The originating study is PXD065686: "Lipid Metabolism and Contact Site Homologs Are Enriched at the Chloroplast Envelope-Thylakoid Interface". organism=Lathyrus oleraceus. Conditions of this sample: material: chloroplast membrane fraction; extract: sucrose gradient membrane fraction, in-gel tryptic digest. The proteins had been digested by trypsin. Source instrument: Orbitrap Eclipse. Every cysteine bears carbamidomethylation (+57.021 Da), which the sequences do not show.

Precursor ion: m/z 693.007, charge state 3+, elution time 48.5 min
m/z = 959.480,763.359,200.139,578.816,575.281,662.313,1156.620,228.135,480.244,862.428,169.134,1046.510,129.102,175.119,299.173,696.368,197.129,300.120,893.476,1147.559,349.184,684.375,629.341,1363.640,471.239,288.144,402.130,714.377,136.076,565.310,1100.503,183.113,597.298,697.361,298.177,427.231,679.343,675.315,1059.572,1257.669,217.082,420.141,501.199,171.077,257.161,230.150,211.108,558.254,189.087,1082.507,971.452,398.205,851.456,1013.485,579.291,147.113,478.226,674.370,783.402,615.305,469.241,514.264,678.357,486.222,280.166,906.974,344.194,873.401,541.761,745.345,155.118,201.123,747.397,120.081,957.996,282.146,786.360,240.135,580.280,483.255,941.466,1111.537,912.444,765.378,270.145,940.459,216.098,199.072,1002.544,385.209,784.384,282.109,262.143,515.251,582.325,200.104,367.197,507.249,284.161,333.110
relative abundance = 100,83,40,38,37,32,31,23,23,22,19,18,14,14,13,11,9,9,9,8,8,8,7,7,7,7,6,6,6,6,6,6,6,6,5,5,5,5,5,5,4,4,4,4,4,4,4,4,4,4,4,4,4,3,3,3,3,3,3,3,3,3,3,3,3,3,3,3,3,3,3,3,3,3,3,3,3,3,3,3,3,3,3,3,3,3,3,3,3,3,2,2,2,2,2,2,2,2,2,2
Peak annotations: 175.119 y1 +R, 349.184 y3 +SS, 478.226 y4 +E, 575.281 y5 +P, 288.144 y5^2, 662.313 y6 +S, 763.359 y7 +T, 862.428 y8 +V, 959.480 y9 +P, 480.244 y9^2, 1046.510 y10 +S, 1147.559 y11 +T, 1363.640 y13 +SE, 228.135 b2 +NL, 299.173 b3 +A, 427.231 b4 +Q, 514.264 b5 +S, 615.305 b6 +T, 714.377 b7 +V, 558.254 y5-NH3, 745.345 y7-H2O, 941.466 y9-H2O, 471.239 y9-H2O^2, 515.251 y10-NH3^2, 211.108 b2-NH3, 282.146 b3-NH3, 597.298 b6-H2O, 696.368 b7-H2O, 697.361 b7-NH3, 783.402 b8-H2O, 784.384 b8-NH3, 912.444 b9-H2O, 1013.485 b10-H2O, 200.139 a2, 169.134 internal-PV-CO, 171.077 internal-ST-H2O, 183.113 internal-TV-H2O, 189.087 internal-ST, 197.129 internal-PV, 199.072 internal-SE-H2O, 200.104 internal-AQ, 201.123 internal-TV, 216.098 internal-QS, 217.082 internal-SE, 280.166 internal-PVT-H2O, 284.161 internal-SPV, 298.177 internal-PVT, 385.209 internal-TSPV
Plausible peptides:
1. NLAQSTVSETSPVTSPESSR (confidence 0.99)
Modifications: none
Chemical formula: C84H141N25O36
Theoretical neutral mass: 2075.9971 Da
Cleavages seen: 16 of 19
Source protein: Uncharacterized protein (KIW84_051591, A0A9D4WMH7)
Position in protein: 590-609
Organism: Pisum sativum
Stretches of unproven order: N1-L2, S8-E9
Looks chimeric with: KTPGSQIVAELDK (2+, m/z 693.39): 147.113 y1, 230.150 b2, 674.370 y6, 1002.544 y9, 1059.572 y10, 1156.620 y11, 1257.669 y12